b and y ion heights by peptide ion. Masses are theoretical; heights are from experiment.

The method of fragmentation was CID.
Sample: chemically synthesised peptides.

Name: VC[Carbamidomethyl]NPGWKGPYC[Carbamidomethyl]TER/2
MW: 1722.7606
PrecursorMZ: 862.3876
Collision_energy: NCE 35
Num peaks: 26
260.1064 3 b2
374.1493 3 b3
405.2092 2 y3
441.6924 1 y7(2+)
471.2020 1 b4
528.2235 2 b5
565.2399 5 y4
598.7795 4 y9(2+)
627.2902 4 y10(2+)
660.2866 1 b11(2+)
675.8166 80 y11(2+)
710.8105 1 b12(2+)
714.3028 14 b6
728.3032 2 y5
732.8381 40 y12(2+)
812.8534 19 y13(2+)
825.3560 22 y6
842.3978 4 b7
882.3774 100 y7
899.4193 7 b8
1010.4724 43 y8
1196.5518 9 y9
1253.5731 6 y10
1350.6260 24 y11
1464.6688 5 y12
1549.6562 4 b13

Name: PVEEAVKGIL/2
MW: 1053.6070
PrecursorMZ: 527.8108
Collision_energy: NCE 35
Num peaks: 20
197.1284 38 b2
245.1860 2 y2
302.2074 2 y3
326.1711 22 b3
365.2289 1 y7(2+)
377.2107 4 b7(2+)
405.7214 10 b8(2+)
429.7502 4 y8(2+)
430.3024 24 y4
455.2137 19 b4
462.2635 49 b9(2+)
479.2844 6 y9(2+)
600.4079 18 y6
625.3192 50 b6
729.4505 24 y7
753.4141 12 b7
810.4356 14 b8
858.4931 100 y8
923.5197 30 b9
957.5615 9 y9

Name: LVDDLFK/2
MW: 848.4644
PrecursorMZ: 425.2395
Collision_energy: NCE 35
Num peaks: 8
213.1598 24 b2
294.1812 2 y2
328.1867 1 b3
407.2653 3 y3
443.2137 1 b4
522.2922 3 y4
637.3192 100 y5
736.3876 11 y6

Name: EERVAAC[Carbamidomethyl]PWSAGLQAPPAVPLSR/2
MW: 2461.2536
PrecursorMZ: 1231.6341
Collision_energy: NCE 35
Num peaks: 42
415.1936 3 b3
472.2878 9 y4
514.2620 2 b4
571.3562 4 y5
574.8430 1 y11(2+)
656.3362 2 b6
657.7984 2 b12(2+)
682.3882 2 y14(2+)
739.4461 4 y7
813.8883 2 b15(2+)
816.3669 3 b7
836.4988 27 y8
907.5359 10 y9
910.9410 2 b17(2+)
913.4196 2 b8
975.0067 2 y19(2+)
995.9938 2 b19(2+)
1024.5409 2 y20(2+)
1035.5946 4 y10
1044.5201 2 b20(2+)
1099.4989 6 b9
1101.0623 5 b21(2+)
1102.5914 41 y21(2+)
1148.6786 6 y11
1167.1128 100 y22(2+)
1186.5310 16 b10
1205.7001 15 y12
1257.5681 2 b11
1276.7372 9 y13
1314.5896 2 b12
1363.7692 6 y14
1427.6736 6 b13
1549.8485 2 y15
1555.7322 9 b14
1626.7693 19 b15
1646.9012 18 y16
1723.8220 1 b16
1806.9320 5 y17
1877.9691 4 y18
1891.9120 3 b18
1949.0062 4 y19
1990.9803 10 b19

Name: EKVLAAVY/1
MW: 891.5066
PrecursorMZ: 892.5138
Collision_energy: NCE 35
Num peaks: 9
258.1448 3 b2
357.2133 5 b3
470.2973 5 b4
536.3079 2 y5
541.3344 10 b5
612.3715 28 b6
635.3763 1 y6
711.4399 100 b7
763.4713 2 y7

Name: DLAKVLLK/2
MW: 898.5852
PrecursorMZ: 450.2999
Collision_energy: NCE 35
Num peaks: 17
147.1128 13 y1
229.1183 31 b2
260.1969 11 y2
300.1554 8 b3
300.7258 2 y5(2+)
320.7050 2 b6(2+)
336.2444 26 y6(2+)
373.2809 11 y3
377.2471 4 b7(2+)
392.7864 88 y7(2+)
428.2504 15 b4
472.3493 24 y4
527.3188 7 b5
600.4443 32 y5
640.4028 16 b6
671.4814 100 y6
753.4869 26 b7

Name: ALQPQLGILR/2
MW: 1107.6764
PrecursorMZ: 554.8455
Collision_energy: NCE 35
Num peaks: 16
185.1284 5 b2
288.2030 5 y2
313.1870 17 b3
398.7556 3 y7(2+)
401.2871 2 y3
458.3085 8 y4
462.7849 28 y8(2+)
538.2984 2 b5
571.3926 2 y5
651.3824 5 b6
699.4512 3 y6
708.4039 1 b7
796.5040 100 y7
821.4880 3 b8
924.5625 5 y8
934.5720 2 b9

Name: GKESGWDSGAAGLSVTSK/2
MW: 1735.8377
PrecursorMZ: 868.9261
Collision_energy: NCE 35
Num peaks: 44
315.1663 1 b3
335.1925 6 y3
402.1983 3 b4
417.2400 4 y9(2+)
434.2609 4 y4
445.7507 1 y10(2+)
459.2198 13 b5
488.2120 3 b10(2+)
521.2930 13 y5
523.7305 3 b11(2+)
552.2413 7 b12(2+)
608.7833 1 b13(2+)
634.3770 6 y6
639.8199 4 y13(2+)
645.2991 4 b6
652.2993 6 b14(2+)
668.3306 4 y14(2+)
691.3985 21 y7
701.8335 3 b15(2+)
711.8466 10 y15(2+)
752.3574 7 b16(2+)
760.3260 37 b7
762.4356 27 y8
776.3679 100 y16(2+)
795.8734 6 b17(2+)
833.4727 22 y9
840.4154 37 y17(2+)
847.3581 93 b8
890.4942 16 y10
904.3795 1 b9
975.4166 10 b10
977.5262 40 y11
1046.4537 10 b11
1092.5531 21 y12
1103.4752 7 b12
1216.5593 9 b13
1278.6324 10 y13
1303.5913 10 b14
1335.6539 9 y14
1402.6598 12 b15
1422.6859 22 y15
1503.7074 7 b16
1551.7285 12 y16
1590.7395 4 b17

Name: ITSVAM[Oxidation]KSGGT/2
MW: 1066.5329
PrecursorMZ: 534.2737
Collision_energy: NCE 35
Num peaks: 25
177.0870 1 y2
215.1390 28 b2
298.6391 3 y6(2+)
302.1711 4 b3
321.1405 3 y4
334.1576 7 y7(2+)
374.2071 1 b7(2+)
383.6918 29 y8(2+)
401.2395 9 b4
417.7231 3 b8(2+)
427.2078 43 y9(2+)
446.2339 7 b9(2+)
449.2354 23 y5
472.2766 14 b5
474.7446 29 b10(2+)
477.7317 39 y10(2+)
596.2708 42 y6
667.3079 100 y7
747.4069 9 b7
766.3763 23 y8
834.4390 13 b8
853.4084 96 y9
891.4604 13 b9
948.4819 12 b10
954.4561 9 y10

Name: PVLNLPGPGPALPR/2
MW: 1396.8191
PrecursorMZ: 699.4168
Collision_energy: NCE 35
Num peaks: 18
272.1717 4 y2
310.2125 4 b3
385.2558 1 y3
424.2554 10 b4
431.2507 3 y9(2+)
487.7927 1 y10(2+)
537.3395 25 b5
553.3456 3 y5
601.3562 1 y12(2+)
634.3923 2 b6
691.4138 2 b7
707.4199 4 y7
764.4413 4 y8
861.4941 100 y9
974.5782 5 y10
1088.6211 6 y11
1126.6619 5 b12
1201.7052 4 y12

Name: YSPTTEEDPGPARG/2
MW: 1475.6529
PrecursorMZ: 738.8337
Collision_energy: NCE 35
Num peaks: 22
251.1026 1 b2
400.2303 2 y4
449.2031 1 b4
514.7358 2 y10(2+)
550.2507 2 b5
554.3045 69 y6
613.7860 100 y12(2+)
657.3021 7 y13(2+)
669.3315 9 y7
679.2933 6 b6
701.3177 11 b13(2+)
798.3741 7 y8
808.3359 6 b7
923.3629 33 b8
927.4166 8 y9
1020.4156 1 b9
1028.4644 7 y10
1077.4371 3 b10
1129.5120 1 y11
1174.4899 2 b11
1226.5648 7 y12
1245.5270 1 b12

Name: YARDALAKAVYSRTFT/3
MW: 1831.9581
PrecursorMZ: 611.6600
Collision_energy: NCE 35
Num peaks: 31
235.1077 1 b2
267.1339 2 y2
381.2007 2 b7(2+)
387.6927 3 y6(2+)
391.2088 2 b3
437.2269 2 y7(2+)
445.2481 14 b8(2+)
472.7455 29 y8(2+)
480.7667 89 b9(2+)
506.2358 15 b4
524.2827 7 y4
530.3009 28 b10(2+)
536.7929 12 y9(2+)
572.3115 50 y10(2+)
577.2729 7 b5
655.3486 6 b12(2+)
664.3721 9 y12(2+)
690.3569 30 b6
721.8856 2 y13(2+)
733.3992 12 b13(2+)
761.3940 80 b7
774.3781 100 y6
783.9230 5 b14(2+)
799.9361 3 y14(2+)
835.4547 2 y15(2+)
857.4572 26 b15(2+)
873.4465 57 y7
889.4890 30 b8
944.4836 60 y8
960.5261 2 b9
1072.5786 2 y9

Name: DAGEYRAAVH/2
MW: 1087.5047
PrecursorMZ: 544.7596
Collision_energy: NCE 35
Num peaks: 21
156.0768 8 y1
187.0713 4 b2
244.0928 2 b3
255.1452 6 y2
326.1823 1 y3
358.6956 9 y6(2+)
373.1354 3 b4
397.2194 3 y4
417.6907 2 b8(2+)
423.2169 2 y7(2+)
451.7276 24 y8(2+)
487.2462 75 y9(2+)
536.1987 8 b5
553.3205 5 y5
692.2998 4 b6
716.3839 18 y6
763.3369 3 b7
834.3741 19 b8
845.4265 3 y7
902.4479 8 y8
933.4424 100 b9